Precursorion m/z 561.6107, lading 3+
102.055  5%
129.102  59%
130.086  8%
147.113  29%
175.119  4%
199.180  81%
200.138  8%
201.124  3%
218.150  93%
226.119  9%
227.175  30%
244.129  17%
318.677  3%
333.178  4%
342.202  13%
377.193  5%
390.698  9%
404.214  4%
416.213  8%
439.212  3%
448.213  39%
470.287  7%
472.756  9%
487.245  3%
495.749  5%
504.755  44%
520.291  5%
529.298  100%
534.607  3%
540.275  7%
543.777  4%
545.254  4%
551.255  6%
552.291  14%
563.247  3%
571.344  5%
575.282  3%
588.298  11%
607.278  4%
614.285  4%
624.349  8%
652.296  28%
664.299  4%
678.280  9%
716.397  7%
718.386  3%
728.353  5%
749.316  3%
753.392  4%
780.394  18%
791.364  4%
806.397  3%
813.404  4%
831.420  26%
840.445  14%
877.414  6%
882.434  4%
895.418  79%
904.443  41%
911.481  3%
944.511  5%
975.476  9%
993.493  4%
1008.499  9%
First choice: AGVKNPSM[Oxidation]EEGTYKR (highly likely)
Modified residues: oxidation on M8 | Molecular formula: C70H115N21O25S | Calculated monoisotopic mass: 1681.8094 Da
Peak assignments: 102.055 (Imm-E); 175.119 (y1); 200.138 (a3); 318.677 (b7-H2O^2+); 377.193 (y6^2+); 575.282 (y10-CH4SO^2+); 607.278 (y10^2+); 624.349 (y5); 664.299 (y11^2+); 728.353 (y12^2+); 753.392 (y6); 806.397 (y14^2+); 882.434 (y7)
Looks chimeric with: LLDKTM[Oxidation]ADAK (2+, m/z 561.30): 147.113 (y1); 218.150 (y2); 227.175 (b2); 333.178 (y3); 342.202 (b3); 404.214 (y4); 551.255 (y5); 571.344 (b5); 652.296 (y6); 718.386 (b6); 780.394 (y7); 895.418 (y8); 904.443 (b8)

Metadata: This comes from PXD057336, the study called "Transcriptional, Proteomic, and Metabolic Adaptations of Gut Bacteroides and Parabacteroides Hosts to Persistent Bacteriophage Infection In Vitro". Proteins were subjected to digestion with trypsin. Spectra from Orbitrap Exploris 480, fragmentation method HCD.